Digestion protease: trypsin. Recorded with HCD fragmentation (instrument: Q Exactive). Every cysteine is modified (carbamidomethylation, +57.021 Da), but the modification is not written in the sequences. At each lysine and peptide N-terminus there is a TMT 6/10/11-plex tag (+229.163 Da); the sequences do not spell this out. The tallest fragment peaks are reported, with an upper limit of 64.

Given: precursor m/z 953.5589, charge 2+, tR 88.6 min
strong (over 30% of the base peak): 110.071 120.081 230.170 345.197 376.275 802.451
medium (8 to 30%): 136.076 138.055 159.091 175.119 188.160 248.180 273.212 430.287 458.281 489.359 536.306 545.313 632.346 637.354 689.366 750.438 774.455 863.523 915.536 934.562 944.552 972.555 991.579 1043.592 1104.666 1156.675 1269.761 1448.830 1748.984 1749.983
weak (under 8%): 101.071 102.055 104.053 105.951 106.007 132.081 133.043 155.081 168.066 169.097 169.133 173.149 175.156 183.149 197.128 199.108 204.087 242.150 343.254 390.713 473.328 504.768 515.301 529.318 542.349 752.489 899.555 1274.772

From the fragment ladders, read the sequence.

The neutral mass calculated from the precursor m/z 953.5589 and charge 2+ is 1905.103 Da.

We read the y series from the C-terminus, starting from water plus a proton (19.018):
y1 376.275: +357.257 = K(+229.16)
y2 536.306: +160.031 = C(+57.02)
y3 637.354: +101.048 = T
y4 750.438: +113.084 = L/I
y5 863.523: +113.085 = L/I
y6 934.562: +71.039 = A
y7 991.579: +57.017 = G
y8 1104.666: +113.087 = L/I
y10 1274.772: +170.106 = a gap that fits A + V, or G + L/I (order open)
y12 1448.830: +174.058 = a gap consistent with S + S
Final y -> MH+: 457.28 = a gap that fits D + L/I, or E + V, after taking off the terminal +229.16 (order open)

b ladder from the N-terminus, baseline proton = 1.007:
b1 345.197: +344.190 = D with the terminal +229.16
b2 458.281: +113.084 = L/I
b3 545.313: +87.032 = S
b4 632.346: +87.033 = S
b5 689.366: +57.020 = G
b6 802.451: +113.085 = L/I
b7 915.536: +113.085 = L/I
b8 972.555: +57.019 = G
b9 1043.592: +71.037 = A
b10 1156.675: +113.083 = L/I
b11 1269.761: +113.086 = L/I
MH+ less water exceeds the last b ion by 618.34, corresponding to an unassigned stretch

Match: DISSGLIGALLTCK, calculated mass 1905.101 Da. These steps cannot tell L from I.

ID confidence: 0.99
Annotated peaks: 230.170 (intact tag) | 345.197 (b1) | 376.275 (y1) | 802.451 (b6) | 991.579 (y7) | 637.354 (y3) | 689.366 (b5) | 915.536 (b7) | 458.281 (b2) | 536.306 (y2) | 1043.592 (b9) | 750.438 (y4) | 545.313 (b3) | 430.287 (a2) | 1104.666 (y8) | 1156.675 (b10) | 972.555 (b8) | 863.523 (y5) | 774.455 (a6) | 934.562 (y6) | 632.346 (b4) | 1448.830 (y12) | 1269.761 (b11) | 944.552 (prec-H2O^2) | 242.150 (int(IGA)) | 1274.772 (y10) | 133.043 (imm(C(cam)))